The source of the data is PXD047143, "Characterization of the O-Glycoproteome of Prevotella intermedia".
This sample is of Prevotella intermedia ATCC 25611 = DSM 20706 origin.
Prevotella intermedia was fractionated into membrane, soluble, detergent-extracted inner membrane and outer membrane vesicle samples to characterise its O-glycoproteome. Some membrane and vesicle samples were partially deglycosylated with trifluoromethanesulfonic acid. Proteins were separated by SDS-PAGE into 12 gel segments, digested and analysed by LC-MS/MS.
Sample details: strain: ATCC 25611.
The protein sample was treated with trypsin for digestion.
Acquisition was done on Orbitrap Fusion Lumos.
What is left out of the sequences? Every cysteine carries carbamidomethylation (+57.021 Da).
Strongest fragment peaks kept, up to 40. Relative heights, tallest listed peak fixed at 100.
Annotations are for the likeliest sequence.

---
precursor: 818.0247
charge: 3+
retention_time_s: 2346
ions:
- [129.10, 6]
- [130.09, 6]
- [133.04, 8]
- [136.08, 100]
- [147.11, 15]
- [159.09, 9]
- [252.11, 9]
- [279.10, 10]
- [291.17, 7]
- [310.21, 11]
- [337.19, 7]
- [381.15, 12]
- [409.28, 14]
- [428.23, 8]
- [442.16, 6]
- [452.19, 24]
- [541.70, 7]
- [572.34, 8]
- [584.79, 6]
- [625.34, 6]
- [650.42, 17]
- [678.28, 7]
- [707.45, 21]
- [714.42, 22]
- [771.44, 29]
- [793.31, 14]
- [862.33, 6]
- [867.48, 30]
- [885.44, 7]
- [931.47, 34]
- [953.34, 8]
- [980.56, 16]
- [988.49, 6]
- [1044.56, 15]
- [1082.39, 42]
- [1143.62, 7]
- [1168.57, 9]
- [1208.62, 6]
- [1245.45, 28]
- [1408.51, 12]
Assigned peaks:
136.08 imm Y
1082.39 b(9)
931.47 y(8)
867.48 y(8)-CH4SO
771.44 y(7)
1245.45 b(10)
452.19 b(4)
714.42 y(6)
707.45 y(7)-CH4SO
650.42 y(6)-CH4SO
980.56 y(9)-CH4SO
147.11 y(1)
1044.56 y(9)
793.31 b(7)
381.15 b(3)
1408.51 b(11)
252.11 b(2)
133.04 imm C(cam)
953.34 b(8)
1143.62 y(10)-CH4SO
678.28 b(6)
541.70 b(9)++
130.09 y(1)-NH3
129.10 y(1)-H2O
Top candidate: NHEAPEDCEYYLCGPPM(ox)LIK
Probability correct: 99%
Other contenders: n/a
PTMs: oxidation on M17; Formula: C106H158N26O35S3; Monoisotopic mass: 2451.0545 Da; Error: -0.9 ppm; Matched intensity: 80%; Bond coverage: 13 of 19; Source protein: Na(+)-translocating NADH-quinone reductase subunit F (nqrF, A0A2A6EE71); Measured neutral mass: 2451.052 Da